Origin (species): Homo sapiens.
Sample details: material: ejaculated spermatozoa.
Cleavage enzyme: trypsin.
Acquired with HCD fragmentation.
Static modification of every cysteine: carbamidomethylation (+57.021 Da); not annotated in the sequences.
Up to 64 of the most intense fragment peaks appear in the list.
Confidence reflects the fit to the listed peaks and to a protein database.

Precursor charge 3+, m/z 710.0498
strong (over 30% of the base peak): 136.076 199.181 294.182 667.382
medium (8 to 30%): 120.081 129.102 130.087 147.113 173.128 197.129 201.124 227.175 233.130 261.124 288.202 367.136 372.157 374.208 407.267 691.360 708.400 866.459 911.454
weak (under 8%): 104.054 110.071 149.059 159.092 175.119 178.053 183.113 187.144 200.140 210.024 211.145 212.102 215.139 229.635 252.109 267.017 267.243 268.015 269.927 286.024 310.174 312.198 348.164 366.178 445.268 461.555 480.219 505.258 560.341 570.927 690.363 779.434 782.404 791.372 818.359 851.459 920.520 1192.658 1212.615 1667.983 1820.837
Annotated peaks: 199.181 a2 | 667.382 y5 | 136.076 Imm-Y | 294.182 y2 | 120.081 Imm-F | 129.102 y1-18 | 233.130 PY-28 internal | 261.124 PY internal | 227.175 b2 | 147.113 y1 | 374.208 PYL internal | 367.136 NHN[Deamidated] internal | 173.128 TV-28 internal | 911.454 y7 | 197.129 LT-18 internal | 130.087 y1-17 | 201.124 TV internal | 407.267 y3 | 480.219 LNHN[Deamidated] internal | 782.404 y6 | 1212.615 y10 | 215.139 LT internal | 252.109 NH internal | 110.071 Imm-H | 183.113 TV-18 internal | 211.145 PL internal | 187.144 LT-28 internal
Assignment: LILNHN[Deamidated]PLTTVEDPYLFK [tentative, 45%]; or LILN[Deamidated]HNPLTTVEDPYLFK [tentative, 40%]
These differ only in where the modification sits.